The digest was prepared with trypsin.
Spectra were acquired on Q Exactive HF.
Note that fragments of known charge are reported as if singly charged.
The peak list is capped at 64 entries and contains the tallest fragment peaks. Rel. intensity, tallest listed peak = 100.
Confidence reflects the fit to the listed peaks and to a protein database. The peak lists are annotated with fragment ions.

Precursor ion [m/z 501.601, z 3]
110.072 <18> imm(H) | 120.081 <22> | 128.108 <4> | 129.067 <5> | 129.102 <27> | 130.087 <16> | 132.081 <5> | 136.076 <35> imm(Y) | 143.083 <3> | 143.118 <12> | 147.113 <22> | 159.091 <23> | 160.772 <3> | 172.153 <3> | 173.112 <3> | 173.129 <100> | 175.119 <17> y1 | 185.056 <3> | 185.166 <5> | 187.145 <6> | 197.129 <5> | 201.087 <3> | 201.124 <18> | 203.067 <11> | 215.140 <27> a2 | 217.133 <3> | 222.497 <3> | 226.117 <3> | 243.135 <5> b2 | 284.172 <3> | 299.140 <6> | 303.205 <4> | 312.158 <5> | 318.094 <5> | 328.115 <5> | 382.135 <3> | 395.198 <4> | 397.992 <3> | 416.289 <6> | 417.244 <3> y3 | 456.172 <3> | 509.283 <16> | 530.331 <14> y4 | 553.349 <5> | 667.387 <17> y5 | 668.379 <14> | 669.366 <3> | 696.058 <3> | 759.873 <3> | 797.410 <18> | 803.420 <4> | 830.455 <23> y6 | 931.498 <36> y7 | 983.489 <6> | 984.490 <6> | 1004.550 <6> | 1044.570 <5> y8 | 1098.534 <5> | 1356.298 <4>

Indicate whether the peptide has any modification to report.
Negative.

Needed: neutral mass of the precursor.
It comes to 1501.781 Da, via (m/z − 1.00728) × 3.

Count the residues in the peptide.
Residues: 12.

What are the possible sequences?
- LEDTITYHLIER	almost certain

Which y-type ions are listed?
y1, y3, y4, y5, y6, y7 and y8.

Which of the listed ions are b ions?
b2.

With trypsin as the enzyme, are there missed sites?
The peptide contains none.